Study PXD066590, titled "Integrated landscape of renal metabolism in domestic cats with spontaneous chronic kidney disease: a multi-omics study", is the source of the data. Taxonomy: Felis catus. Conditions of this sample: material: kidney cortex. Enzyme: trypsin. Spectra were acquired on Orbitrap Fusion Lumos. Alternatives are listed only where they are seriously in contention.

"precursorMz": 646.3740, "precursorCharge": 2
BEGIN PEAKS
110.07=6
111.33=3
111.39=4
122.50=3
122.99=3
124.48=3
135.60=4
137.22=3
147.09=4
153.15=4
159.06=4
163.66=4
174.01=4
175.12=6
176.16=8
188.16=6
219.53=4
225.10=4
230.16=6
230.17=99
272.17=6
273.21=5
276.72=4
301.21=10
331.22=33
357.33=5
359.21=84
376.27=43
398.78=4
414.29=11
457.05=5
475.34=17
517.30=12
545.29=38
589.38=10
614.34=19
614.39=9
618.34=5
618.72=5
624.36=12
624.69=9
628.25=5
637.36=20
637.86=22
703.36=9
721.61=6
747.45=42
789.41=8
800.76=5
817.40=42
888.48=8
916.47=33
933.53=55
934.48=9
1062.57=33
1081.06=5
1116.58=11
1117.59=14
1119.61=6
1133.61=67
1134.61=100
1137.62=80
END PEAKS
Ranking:
#1 [TMT6plex]-EWTGNVK[TMT6plex] (prob. 0.95)
Molecular formula: C53[13C]8H96N12[15N]2O16; Calculated mass: 1290.7338 Da; Precursor error: -0.3 ppm; Explained intensity: 52%; Backbone bonds with an ion: 5 of 6; From protein: Aspartate aminotransferase (GOT1, A0ABI7YEG4); Position in protein: 319-325; Organism: Felis catus; Neutral mass: 1290.733 Da
Labelled peaks: 230.17 -> tag ion, 331.22 -> a1, 359.21 -> b1, 376.27 -> y1, 475.34 -> y2, 517.30 -> a2, 545.29 -> b2, 589.38 -> y3, 618.34 -> a3, 637.36 -> precursor-H2O^2, 637.86 -> precursor-NH3^2, 703.36 -> b4, 747.45 -> y5, 789.41 -> a5, 817.40 -> b5, 888.48 -> a6, 916.47 -> b6, 933.53 -> y6